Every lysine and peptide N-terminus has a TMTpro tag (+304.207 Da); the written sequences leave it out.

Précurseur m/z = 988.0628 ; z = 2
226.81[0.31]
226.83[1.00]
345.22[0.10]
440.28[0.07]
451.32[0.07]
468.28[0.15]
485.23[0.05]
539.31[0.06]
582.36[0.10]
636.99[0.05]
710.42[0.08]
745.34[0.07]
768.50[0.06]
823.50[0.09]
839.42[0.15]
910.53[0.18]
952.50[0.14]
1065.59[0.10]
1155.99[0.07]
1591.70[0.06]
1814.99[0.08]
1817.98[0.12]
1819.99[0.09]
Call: YAGQDLISLQMK [0.99]
PTMs: only the fixed ones
Chemical formula: C76[13C]14H149N17[15N]4O25S
Monoisotopic mass: 1974.1105 Da
Precursor mass error: +0.3 ppm
Explained intensity: 37%
Measured neutral mass: 1974.111 Da
Residues whose order the peaks leave open: G3-D5
Fragment annotation:
910.53 y5
468.28 b1
839.42 b5
952.50 b6
582.36 y2
1065.59 b7
823.50 y4
710.42 y3
451.32 y1
440.28 a1
539.31 b2

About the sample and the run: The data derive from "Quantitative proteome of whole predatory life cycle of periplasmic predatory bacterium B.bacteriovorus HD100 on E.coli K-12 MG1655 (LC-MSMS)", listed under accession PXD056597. The sample is from Bdellovibrio bacteriovorus HD100. Conditions of this sample: strain: HD100 and K-12 MG1655; material: cell pellet; genotype: wild type; medium: Ca/HEPES buffer. For digestion, trypsin was used. Instrument used: Orbitrap Fusion Lumos.